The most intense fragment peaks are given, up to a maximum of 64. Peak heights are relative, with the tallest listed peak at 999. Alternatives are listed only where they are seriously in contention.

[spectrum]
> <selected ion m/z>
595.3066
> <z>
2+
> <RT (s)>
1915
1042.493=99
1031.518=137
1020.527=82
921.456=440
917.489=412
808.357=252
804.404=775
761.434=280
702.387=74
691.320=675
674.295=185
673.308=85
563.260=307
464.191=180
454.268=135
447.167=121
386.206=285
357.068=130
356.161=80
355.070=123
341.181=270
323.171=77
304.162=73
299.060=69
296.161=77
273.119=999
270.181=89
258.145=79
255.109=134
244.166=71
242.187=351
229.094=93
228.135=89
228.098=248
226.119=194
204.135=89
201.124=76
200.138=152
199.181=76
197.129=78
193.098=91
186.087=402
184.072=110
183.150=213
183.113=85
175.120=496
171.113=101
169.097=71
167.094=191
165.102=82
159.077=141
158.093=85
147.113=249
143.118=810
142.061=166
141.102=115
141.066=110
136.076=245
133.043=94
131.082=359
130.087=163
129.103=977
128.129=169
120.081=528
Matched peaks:
175.12 → y1
304.16 → y2
464.19 → y3
563.26 → y4
691.32 → y5
804.40 → y6
917.49 → y7
159.08 → b1
273.12 → b2
386.21 → b3
158.09 → y1-NH3
447.17 → y3-NH3
673.31 → y5-H2O
674.30 → y5-NH3
255.11 → b2-H2O
131.08 → a1
133.04 → immonium C(cam)
Top hit: (cam)-TNLLQVC(cam)ER
Confidence: 0.90
Runners-up: none
PTMs: carbamidomethylation on the N-terminus and carbamidomethylation on C7 | Formula: C48H84N16O17S | Calculated monoisotopic mass: 1188.5921 Da | Intensity explained: 38% | Bond coverage: 8 of 8

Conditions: enzyme=trypsin. Instrument: Q Exactive HF, HCD.